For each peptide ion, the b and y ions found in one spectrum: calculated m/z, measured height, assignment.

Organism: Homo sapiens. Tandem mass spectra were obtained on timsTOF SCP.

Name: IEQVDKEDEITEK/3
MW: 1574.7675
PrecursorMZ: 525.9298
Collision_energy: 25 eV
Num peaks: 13
371.193 59 b3+
377.203 49 y3+
490.287 43 y4+
496.251 81 y8++
553.764 82 y9++
600.293 61 b10++
603.298 100 y10++
619.330 29 y5+
667.328 85 y11++
731.849 53 y12++
734.357 16 y6+
842.425 28 b7+
863.399 49 y7+

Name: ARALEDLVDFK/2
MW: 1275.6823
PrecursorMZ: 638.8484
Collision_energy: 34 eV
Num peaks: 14
294.181 100 y2+
409.208 73 y3+
508.277 33 y4+
541.309 19 b5+
621.361 23 y5+
656.336 61 b6+
736.388 5 y6+
769.420 45 b7+
865.430 36 y7+
868.489 38 b8+
978.514 24 y8+
983.516 46 b9+
1049.551 33 y9+
1130.584 35 b10+

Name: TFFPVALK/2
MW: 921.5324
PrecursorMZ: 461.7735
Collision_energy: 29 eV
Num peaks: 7
249.123 12 b2+
260.197 71 y2+
331.234 43 y3+
430.302 54 y4+
527.355 100 y5+
674.424 66 y6+
821.492 45 y7+

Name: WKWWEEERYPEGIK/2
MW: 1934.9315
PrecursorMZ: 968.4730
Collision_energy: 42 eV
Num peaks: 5
315.182 100 b2+
501.261 45 b3+
816.383 52 b5+
991.521 47 y8+
1230.569 90 b8+

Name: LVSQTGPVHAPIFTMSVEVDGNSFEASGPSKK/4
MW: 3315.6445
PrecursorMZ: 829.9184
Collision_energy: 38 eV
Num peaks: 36
362.240 84 y3+
428.250 32 b4+
459.293 17 y4+
460.253 100 b9++
495.772 86 b10++
516.314 37 y5+
519.267 93 y10++
529.298 76 b5+
586.320 63 b6+
600.840 75 b12++
603.346 89 y6+
604.799 31 y12++
662.312 92 y13++
674.375 87 b13++
674.383 79 y7+
711.847 66 y14++
724.898 78 b14++
776.368 65 y15++
803.426 68 y8+
825.902 74 y16++
833.935 90 b16++
869.418 89 y17++
883.469 71 b17++
919.500 69 b9+
934.938 71 y18++
947.990 92 b18++
950.494 43 y9+
985.462 75 y19++
990.537 24 b10+
1037.526 96 y10+
1058.996 68 y20++
1164.065 14 y22++
1208.591 7 y12+
1323.618 18 y13+
1422.686 41 y14+
1551.729 37 y15+

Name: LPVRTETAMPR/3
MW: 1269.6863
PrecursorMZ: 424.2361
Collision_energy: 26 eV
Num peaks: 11
272.172 10 y2+
403.197 15 y7++
403.212 15 y3+
474.249 18 y4+
481.248 13 y8++
530.782 36 y9++
575.297 14 y5+
579.308 100 y10++
704.340 12 y6+
805.387 9 y7+
868.489 6 b8+